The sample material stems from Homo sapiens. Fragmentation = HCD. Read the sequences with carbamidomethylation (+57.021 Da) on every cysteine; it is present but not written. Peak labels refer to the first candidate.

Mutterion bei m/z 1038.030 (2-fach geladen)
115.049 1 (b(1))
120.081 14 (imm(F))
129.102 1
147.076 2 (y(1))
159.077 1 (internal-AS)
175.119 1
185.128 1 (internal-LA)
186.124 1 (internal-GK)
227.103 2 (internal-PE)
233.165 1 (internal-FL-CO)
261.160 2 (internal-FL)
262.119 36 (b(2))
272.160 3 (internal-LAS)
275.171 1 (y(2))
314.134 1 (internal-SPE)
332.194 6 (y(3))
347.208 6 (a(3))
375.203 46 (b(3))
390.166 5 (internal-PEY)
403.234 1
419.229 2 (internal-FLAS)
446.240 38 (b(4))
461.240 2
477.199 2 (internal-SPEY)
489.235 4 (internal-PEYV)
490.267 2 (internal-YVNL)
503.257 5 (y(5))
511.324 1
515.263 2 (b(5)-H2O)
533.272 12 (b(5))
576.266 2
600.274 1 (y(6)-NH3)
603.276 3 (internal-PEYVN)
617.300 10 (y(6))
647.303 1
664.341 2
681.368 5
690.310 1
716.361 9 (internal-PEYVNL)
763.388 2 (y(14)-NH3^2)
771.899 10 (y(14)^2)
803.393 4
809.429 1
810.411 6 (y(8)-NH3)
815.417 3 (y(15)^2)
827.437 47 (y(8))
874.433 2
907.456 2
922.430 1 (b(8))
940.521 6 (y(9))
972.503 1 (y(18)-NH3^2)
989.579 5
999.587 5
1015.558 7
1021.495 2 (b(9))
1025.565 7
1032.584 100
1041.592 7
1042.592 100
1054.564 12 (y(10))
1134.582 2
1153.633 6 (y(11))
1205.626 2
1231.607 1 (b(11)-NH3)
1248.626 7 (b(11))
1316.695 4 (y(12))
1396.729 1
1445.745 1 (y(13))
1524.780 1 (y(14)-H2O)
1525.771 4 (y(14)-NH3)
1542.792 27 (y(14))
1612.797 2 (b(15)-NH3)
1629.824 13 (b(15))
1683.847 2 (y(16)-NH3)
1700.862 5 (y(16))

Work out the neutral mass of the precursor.
M = (m/z − 1.00728) × 2 = 2074.045 Da.

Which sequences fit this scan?
#1 [Carbamyl]-AFLASPEYVNLPINGNGKQ, confident

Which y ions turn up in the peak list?
y1, y2, y3, y5, y6, y8, y9, y10, y11, y12, y13, y14, y15 and y16.

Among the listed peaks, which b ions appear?
b1, b2, b3, b4, b5, b8, b9, b11 and b15.